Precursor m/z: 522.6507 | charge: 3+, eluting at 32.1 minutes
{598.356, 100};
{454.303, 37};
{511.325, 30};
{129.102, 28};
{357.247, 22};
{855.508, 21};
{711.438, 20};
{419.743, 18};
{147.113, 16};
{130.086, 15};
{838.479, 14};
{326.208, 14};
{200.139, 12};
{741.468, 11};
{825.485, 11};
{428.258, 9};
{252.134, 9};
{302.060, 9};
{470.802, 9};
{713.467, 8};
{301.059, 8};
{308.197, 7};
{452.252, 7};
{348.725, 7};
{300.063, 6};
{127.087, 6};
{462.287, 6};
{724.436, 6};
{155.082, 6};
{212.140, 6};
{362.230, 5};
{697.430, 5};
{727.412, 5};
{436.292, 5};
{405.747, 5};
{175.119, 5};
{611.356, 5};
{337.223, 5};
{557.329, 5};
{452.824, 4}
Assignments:
147.113: y1 +K
357.247: y3 +PL
454.303: y4 +P
511.325: y5 +G
598.356: y6 +S
711.438: y7 +I
825.485: y8 +N
741.468: b6
855.508: b7 +N
428.258: b7++
129.102: y1-H2O
130.086: y1-NH3
436.292: y4-H2O
611.356: b5-NH3
724.436: b6-NH3
362.230: b6-H2O++
838.479: b7-NH3
419.743: b7-NH3++
713.467: a6
127.087: internal GP-CO
155.082: internal GP
252.134: internal GPP
308.197: internal PPL
Sequence: KLRETLNISGPPLK
Probability: 0.99
Next best: nothing close
Monoisotopic mass: 1564.9301 Da
Source protein: Cytosol aminopeptidase (LAP3, P28838)
Measured neutral mass: 1564.930 Da
Residues the ladder does not order: K1-L6, P12-L13

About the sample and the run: Organism of origin: Homo sapiens. Precursor fragmentation: HCD.